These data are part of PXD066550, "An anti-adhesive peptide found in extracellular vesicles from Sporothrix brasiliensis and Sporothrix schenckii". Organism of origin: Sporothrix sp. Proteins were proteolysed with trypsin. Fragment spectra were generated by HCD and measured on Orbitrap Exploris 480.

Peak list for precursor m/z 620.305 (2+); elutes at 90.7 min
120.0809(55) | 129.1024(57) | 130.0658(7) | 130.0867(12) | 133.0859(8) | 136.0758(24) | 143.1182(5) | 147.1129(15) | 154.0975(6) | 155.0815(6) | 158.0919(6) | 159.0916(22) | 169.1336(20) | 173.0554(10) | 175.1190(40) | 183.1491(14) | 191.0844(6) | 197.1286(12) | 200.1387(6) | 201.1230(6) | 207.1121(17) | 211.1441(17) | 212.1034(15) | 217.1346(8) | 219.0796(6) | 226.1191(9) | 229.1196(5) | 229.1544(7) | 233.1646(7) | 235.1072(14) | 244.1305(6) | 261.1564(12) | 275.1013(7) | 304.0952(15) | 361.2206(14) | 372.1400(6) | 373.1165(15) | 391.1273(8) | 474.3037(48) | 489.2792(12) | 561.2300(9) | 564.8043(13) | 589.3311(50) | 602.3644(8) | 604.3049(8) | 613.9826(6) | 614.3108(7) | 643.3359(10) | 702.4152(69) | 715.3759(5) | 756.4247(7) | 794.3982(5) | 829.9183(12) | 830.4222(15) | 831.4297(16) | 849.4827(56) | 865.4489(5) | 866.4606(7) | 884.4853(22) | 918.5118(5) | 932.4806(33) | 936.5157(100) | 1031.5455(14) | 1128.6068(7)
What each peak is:
| m/z | ion |
|---|---|
| 120.0809 | imm. F |
| 158.0919 | y1-NH3 |
| 173.0554 | b2 |
| 175.1190 | y1 |
| 191.0844 | internal MS-CO |
| 201.1230 | internal LS |
| 207.1121 | internal SF-CO |
| 219.0796 | internal MS |
| 229.1196 | internal LD |
| 235.1072 | internal SF |
| 304.0952 | b3 |
| 361.2206 | y3 |
| 373.1165 | b4-H2O |
| 391.1273 | b4 |
| 474.3037 | y4 |
| 589.3311 | y5 |
| 702.4152 | y6 |
| 849.4827 | y7 |
| 918.5118 | y8-H2O |
| 936.5157 | y8 |
Top hit: DGMSFLDLSVR
Match probability: 99%
Formula: C53H86N14O18S | Theoretical neutral mass: 1238.5965 Da | Bonds covered: 8 of 10 | Residues whose order the peaks leave open: D1-G2, S9-V10